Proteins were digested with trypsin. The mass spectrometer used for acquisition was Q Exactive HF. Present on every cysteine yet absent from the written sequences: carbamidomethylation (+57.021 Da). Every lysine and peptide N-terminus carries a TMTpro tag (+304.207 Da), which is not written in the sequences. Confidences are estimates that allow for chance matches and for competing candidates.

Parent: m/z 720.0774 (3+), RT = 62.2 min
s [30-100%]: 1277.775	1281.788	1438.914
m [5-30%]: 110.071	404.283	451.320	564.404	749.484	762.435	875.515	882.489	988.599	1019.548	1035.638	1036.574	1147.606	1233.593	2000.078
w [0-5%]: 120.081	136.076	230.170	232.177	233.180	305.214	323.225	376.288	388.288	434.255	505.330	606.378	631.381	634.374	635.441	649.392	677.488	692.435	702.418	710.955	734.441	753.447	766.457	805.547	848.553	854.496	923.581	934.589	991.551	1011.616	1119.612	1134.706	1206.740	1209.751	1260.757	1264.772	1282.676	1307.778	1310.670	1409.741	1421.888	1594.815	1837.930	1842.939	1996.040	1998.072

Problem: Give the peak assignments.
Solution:
110.071  imm. H
120.081  imm. F
136.076  imm. Y
305.214  intact tag
376.288  a1
404.283  b1
451.320  y1
505.330  b2
564.404  y2
606.378  b3
635.441  y3
749.484  y4
753.447  b4
848.553  y5
854.496  a5
882.489  b5
991.551  a6
1011.616  y6
1019.548  b6
1119.612  a7
1147.606  b7
1282.676  a8
1310.670  b8
1409.741  b9
1594.815  b11

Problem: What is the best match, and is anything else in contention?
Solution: VTTFEHQYVNAIK (prob. 0.99)

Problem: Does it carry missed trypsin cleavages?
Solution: Count: 0.

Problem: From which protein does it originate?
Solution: Guanine nucleotide-binding protein subunit alpha-11 (Gna11, Q9JID2), residues 121 to 133.

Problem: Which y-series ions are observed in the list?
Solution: y1, y2, y3, y4, y5 and y6.